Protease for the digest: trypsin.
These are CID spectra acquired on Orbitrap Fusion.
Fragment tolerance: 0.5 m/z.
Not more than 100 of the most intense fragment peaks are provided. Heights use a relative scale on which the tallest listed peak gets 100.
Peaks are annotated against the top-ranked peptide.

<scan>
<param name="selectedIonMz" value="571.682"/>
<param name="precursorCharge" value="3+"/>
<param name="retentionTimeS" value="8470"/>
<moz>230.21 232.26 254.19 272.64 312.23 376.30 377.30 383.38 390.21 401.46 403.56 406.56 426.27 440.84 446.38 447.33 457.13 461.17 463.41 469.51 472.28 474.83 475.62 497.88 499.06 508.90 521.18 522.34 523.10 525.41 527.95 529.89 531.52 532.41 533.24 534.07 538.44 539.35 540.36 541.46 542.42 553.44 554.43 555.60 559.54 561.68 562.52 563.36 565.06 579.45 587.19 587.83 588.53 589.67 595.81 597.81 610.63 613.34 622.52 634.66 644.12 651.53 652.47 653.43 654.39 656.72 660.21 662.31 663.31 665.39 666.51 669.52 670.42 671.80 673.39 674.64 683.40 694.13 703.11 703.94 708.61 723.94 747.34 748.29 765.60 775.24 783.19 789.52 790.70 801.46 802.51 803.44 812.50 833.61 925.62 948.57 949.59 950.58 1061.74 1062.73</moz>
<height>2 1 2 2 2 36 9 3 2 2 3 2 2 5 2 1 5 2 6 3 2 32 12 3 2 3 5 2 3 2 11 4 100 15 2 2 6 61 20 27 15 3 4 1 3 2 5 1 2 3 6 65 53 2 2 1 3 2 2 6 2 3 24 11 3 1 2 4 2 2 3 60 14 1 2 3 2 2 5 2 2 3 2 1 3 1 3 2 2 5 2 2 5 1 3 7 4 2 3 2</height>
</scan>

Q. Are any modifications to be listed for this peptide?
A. Yes: a TMT 6/10/11-plex tag on the N-terminus and a TMT 6/10/11-plex tag on K11.

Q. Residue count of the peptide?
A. It has 11 residues.

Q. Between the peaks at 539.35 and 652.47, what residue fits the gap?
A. Peak-to-peak difference 113.12; matches leucine or isoleucine (L/I), residue mass 113.08.

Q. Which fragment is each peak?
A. 376.30 y1, 377.30 y1 M+1, 474.83 b7 2+, 531.52 b8 2+, 539.35 y2, 540.36 y2 M+1, 587.83 b9 2+, 652.47 y3, 653.43 y3 M+1, 669.52 b10 2+, 765.60 y4, 801.46 b6, 802.51 b6 M+1, 948.57 b7, 949.59 b7 M+1, 1061.74 b8, 1062.73 b8 M+1

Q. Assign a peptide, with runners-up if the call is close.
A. [+229.1629]-SGSLVQFLLYK[+229.1629], confident, 99%

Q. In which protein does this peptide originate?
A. Melanoma-associated antigen B2 (MAGEB2, O15479), residues 115 to 125.

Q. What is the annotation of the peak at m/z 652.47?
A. m/z 652.47 is y3: the last 3 residues (LYK), charge 1+.